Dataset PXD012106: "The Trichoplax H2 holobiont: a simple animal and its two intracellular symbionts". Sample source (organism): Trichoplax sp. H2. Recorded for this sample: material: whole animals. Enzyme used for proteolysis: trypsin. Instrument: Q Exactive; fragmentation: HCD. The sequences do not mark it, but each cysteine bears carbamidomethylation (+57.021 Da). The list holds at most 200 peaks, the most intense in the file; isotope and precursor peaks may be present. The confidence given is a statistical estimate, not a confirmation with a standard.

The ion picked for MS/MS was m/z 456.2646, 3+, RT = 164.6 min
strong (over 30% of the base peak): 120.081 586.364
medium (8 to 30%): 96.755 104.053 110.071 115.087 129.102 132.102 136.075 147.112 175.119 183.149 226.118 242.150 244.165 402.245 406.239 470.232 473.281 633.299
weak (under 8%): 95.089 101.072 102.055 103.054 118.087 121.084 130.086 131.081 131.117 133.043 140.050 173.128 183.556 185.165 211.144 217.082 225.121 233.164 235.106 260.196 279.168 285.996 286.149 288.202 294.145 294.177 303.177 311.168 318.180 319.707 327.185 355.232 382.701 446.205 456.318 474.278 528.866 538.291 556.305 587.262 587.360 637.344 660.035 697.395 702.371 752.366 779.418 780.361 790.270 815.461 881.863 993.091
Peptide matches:
- LQLSNPQLAVQR (confidence 99%)
Modified residues: none | Molecular formula: C59H103N19O18 | Calculated monoisotopic mass: 1365.7728 Da | Cleavages seen: 8 of 11 | Protein match: Coatomer subunit epsilon (TRIADDRAFT_37307, B3RR57) | Precursor neutral mass: 1365.772 Da | Residues whose order the peaks leave open: L1-Q2, S4-N5, P6-Q7
Ion assignments: 101.072 [immonium Q], 175.119 [y1], 225.121 [b2-NH3], 242.150 [b2], 286.149 [y2-NH3], 303.177 [y2], 355.232 [b3], 402.245 [y3], 406.239 [y7++], 473.281 [y4], 538.291 [b5-H2O], 556.305 [b5], 586.364 [y5], 697.395 [y6-NH3]